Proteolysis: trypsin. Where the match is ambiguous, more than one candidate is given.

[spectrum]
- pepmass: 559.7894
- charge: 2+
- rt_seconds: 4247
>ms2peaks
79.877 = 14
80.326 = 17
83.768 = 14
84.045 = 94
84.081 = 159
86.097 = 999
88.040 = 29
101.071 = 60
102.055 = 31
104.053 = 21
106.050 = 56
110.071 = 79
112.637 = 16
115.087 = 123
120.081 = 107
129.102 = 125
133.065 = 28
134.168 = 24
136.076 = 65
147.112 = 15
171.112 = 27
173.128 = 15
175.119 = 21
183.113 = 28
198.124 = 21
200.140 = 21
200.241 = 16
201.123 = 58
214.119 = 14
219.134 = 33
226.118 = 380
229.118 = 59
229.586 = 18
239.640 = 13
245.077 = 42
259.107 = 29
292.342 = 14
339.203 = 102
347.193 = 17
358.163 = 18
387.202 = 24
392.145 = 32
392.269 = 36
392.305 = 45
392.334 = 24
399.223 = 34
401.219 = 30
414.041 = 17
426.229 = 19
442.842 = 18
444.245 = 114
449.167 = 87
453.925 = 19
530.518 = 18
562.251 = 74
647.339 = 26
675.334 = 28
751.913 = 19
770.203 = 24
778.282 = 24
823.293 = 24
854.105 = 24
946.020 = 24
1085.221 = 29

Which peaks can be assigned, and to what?
* 106.050 = y1 +S
* 219.134 = y2 +I
* 347.193 = y3 +Q
* 444.245 = y4 +P
* 229.118 = b2 +LD
* 358.163 = b3 +E
* 562.251 = b5 +FG
* 675.334 = b6 +L
* 88.040 = y1-H2O
* 201.123 = a2
* 647.339 = a6
* 171.112 = int. GL
* 198.124 = int. PQ-CO
* 226.118 = int. PQ
* 245.077 = int. DE
* 339.203 = int. LPQ
* 392.145 = int. DEF
* 449.167 = int. DEFG
* 84.045 = imm(E-H2O)
* 86.097 = imm(L/I)
* 101.071 = imm(Q)
* 102.055 = imm(E)
* 120.081 = imm(F)

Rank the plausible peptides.
LDEFGLPQIS
Conf.: secure, 99%
Other possibilities: none found